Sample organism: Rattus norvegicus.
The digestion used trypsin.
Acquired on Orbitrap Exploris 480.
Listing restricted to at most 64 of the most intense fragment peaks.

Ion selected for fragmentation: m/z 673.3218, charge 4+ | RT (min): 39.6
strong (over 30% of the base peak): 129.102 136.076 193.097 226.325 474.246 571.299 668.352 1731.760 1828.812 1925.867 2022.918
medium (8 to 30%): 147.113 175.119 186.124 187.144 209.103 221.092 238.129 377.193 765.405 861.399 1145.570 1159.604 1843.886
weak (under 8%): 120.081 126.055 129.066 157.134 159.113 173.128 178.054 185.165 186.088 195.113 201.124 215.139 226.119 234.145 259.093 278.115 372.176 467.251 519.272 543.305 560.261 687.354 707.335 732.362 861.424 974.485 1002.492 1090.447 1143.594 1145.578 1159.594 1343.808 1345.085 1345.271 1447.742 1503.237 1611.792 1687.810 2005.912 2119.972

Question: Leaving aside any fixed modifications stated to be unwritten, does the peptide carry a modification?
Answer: Yes. Modification(s): carbamidomethylation on C21.

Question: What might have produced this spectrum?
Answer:
#1 AHPAPPPPPPPQEEEEERGEC[+57.0215]LAR | near certain

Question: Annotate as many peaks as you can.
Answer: y1 175.119 | int PP 195.113 | b2 209.103 | int PQ 226.119 | int EE 259.093 | b4 377.193 | b5 474.246 | y4 519.272 | a6 543.305 | y9++ 560.261 | b6 571.299 | b7 668.352 | y18+++ 707.335 | b8 765.405 | y14 1731.760 | y15 1828.812 | y16 1925.867 | y17 2022.918 | y18 2119.972

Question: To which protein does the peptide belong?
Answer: Amyloid-beta A4 precursor protein-binding family A member 1 (Apba1, O35430), residues 55 to 78.

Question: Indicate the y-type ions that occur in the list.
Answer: y1, y4, y9, y14, y15, y16, y17 and y18.

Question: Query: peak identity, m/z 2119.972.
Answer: Ion: y18. m/z: 2119.972. Corresponds to the last 18 residues (PPPPPQEEEEERGECLAR), charge 1+.